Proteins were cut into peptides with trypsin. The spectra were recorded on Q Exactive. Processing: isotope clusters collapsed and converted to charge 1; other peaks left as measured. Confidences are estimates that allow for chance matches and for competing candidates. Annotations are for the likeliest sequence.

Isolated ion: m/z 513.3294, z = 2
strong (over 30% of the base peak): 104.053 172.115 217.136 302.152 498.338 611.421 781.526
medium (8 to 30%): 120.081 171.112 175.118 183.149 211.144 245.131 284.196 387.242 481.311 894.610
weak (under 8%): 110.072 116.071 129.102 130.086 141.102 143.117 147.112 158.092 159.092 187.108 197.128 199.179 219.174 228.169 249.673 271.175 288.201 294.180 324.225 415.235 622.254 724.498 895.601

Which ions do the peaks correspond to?
175.118	y1 +R
288.201	y2 +L
498.338	y4 +PI
249.673	y4^2
611.421	y5 +I
724.498	y6 +L
781.526	y7 +G
894.610	y8 +L
245.131	b2 +ML
302.152	b3 +G
415.235	b4 +L
158.092	y1-NH3
271.175	y2-NH3
481.311	y4-NH3
217.136	a2
387.242	a4
143.117	int. LG-CO
171.112	int. LG
183.149	int. IP-CO
211.144	int. IP
284.196	int. LGL
324.225	int. LIP
104.053	immonium M

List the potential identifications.
MLGLIPILR, 99%

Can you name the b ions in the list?
b2, b3 and b4.

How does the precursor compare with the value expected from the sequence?
Against the calculated m/z of 513.3306, the error is -2.4 ppm.

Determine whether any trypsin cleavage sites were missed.
The peptide contains none.